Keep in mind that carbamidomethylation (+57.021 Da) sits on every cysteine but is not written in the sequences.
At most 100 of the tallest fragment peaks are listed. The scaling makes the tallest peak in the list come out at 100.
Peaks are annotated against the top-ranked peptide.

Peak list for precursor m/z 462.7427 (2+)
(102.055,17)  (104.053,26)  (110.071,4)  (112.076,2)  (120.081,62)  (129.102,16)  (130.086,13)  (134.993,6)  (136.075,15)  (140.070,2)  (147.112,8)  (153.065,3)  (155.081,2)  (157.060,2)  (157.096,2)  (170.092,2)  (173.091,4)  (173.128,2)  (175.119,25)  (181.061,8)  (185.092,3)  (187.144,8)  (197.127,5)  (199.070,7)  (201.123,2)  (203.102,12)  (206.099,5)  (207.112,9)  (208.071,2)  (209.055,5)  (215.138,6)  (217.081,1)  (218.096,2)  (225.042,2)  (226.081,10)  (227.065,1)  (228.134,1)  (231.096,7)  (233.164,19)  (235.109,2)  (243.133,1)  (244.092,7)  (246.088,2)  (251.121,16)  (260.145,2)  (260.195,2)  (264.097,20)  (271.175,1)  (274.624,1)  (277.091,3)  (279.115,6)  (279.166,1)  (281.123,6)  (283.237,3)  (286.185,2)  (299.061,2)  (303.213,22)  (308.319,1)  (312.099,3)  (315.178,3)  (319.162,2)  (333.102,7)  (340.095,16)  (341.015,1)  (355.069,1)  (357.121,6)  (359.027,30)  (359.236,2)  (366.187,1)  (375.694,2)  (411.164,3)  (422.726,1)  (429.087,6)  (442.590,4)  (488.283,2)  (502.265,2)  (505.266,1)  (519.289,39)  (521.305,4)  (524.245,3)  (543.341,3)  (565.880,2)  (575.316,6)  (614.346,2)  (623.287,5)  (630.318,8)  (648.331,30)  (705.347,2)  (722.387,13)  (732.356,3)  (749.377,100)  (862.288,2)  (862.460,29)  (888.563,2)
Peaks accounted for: 120.081 [imm F]; 175.119 [y1]; 102.055 [imm E]; 722.387 [y6]; 203.102 [b2]; 575.316 [y5]; 185.092 [b2-H2O]; 732.356 [b7-H2O]; 488.283 [y4]; 359.236 [y3]; 705.347 [y6-NH3]; 271.175 [y2-NH3]
Candidate: TTFSEAIR
Confidence: very high, 99%
Chemical formula: C40H65N11O14
Share of listed intensity explained: 19%
Bonds covered: 5 of 7
From protein: HD-GYP domain-containing protein (HMPREF9195_01233, A0AA87NQD4)
Measured neutral mass: 923.471 Da
Order not fixed by the main ion series: A6-I7
Probably co-isolated: ENMFITESEKR (3+), giving 244.092 [b2]; 303.213 [y2]; 519.289 [y4]; 648.331 [y5]; 749.377 [y6]; 862.460 [y7]

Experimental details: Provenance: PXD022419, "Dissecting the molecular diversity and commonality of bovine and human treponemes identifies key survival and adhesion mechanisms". The sample: material: cell pellet. Protease used: trypsin. Instrument used: Q Exactive.